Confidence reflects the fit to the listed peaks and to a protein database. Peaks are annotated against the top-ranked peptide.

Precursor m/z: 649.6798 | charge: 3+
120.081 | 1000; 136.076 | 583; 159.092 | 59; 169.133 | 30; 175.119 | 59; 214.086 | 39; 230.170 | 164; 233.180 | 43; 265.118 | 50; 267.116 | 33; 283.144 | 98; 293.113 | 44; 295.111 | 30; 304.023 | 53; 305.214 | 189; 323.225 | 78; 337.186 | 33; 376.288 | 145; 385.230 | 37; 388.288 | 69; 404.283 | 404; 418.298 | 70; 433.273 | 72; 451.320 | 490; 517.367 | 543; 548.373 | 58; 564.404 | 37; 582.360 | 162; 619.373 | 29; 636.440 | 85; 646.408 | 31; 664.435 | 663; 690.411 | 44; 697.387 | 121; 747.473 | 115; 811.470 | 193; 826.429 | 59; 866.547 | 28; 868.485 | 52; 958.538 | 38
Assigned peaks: 451.320 is y(1) +K[TMTpro], 582.360 is y(2) +M, 697.387 is y(3) +D, 826.429 is y(4) +E, 404.283 is b(1) +[TMTpro]-V, 517.367 is b(2) +L, 664.435 is b(3) +F, 811.470 is b(4) +M[Oxidation], 958.538 is b(5) +F, 747.473 is b(4)-CH4SO, 376.288 is a(1), 636.440 is a(3), 265.118 is internal-YE-CO, 267.116 is internal-FM[Oxidation]-CO, 293.113 is internal-YE, 295.111 is internal-FM[Oxidation], 120.081 is imm. F, 136.076 is imm. Y, 305.214 is cleaved tag
Assignment: [TMTpro]-VLFM[Oxidation]FYEDMK[TMTpro], 0.99
Calculated monoisotopic mass: 1946.0179 Da | Precursor mass error: -0.2 ppm | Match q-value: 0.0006 | Precursor neutral mass: 1946.018 Da | Stretches of unproven order: none

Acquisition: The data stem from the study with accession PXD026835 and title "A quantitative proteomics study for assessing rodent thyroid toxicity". Source species: Rattus norvegicus. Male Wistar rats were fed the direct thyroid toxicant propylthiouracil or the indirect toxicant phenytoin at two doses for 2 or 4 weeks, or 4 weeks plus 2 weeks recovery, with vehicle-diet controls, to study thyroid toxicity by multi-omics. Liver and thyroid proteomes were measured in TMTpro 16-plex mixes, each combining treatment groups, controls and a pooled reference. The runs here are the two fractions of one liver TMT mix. Sample conditions: strain: Wistar (RjHan:WI), male; material: liver; fraction: 1. Digestion protease: trypsin. Instrument used: Q Exactive HF. Fragmentation used: HCD.